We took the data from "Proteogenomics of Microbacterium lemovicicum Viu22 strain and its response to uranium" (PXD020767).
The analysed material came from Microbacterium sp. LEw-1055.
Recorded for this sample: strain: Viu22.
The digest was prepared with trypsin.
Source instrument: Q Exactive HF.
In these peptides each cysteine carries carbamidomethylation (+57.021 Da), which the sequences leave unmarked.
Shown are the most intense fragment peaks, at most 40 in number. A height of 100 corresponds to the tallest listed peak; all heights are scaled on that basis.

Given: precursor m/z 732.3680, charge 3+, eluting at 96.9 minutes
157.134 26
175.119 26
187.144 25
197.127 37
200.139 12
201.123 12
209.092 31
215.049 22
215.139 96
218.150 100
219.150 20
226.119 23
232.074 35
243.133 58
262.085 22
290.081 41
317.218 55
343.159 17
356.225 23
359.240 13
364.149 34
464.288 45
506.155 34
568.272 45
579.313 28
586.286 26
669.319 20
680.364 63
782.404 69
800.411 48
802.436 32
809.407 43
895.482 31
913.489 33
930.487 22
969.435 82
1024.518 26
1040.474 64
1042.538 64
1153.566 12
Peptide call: EGDGKVTLIELACETDFVAK, probability 99%
Modified residues: only the fixed ones | Elemental formula: C95H155N23O34S | Theoretical neutral mass: 2194.0828 Da | Error: -0.3 ppm | Matched intensity: 83% | Backbone bonds with an ion: 12 of 19 | Observed mass: 2194.082 Da | Residues the ladder does not order: E1-V6, T7-L8, A19-K20
Assigned peaks:
- 218.150: y2
- 215.139: int TL
- 969.435: y8
- 782.404: b8-18
- 1042.538: b10
- 1040.474: y9
- 680.364: y6
- 243.133: int IE
- 317.218: y3
- 800.411: b8
- 464.288: y4
- 568.272: b6-18
- 809.407: y7
- 290.081: int CE
- 197.127: int TL-18
- 232.074: int AC
- 364.149: int TDF
- 506.155: int CETD
- 913.489: b9
- 895.482: b9-18
- 579.313: y5
- 1024.518: b10-18
- 586.286: b6
- 187.144: int TL-28
- 262.085: int CE-28
- 669.319: b7-18
- 200.139: y2-18
- 1153.566: y10
- 201.123: y2-17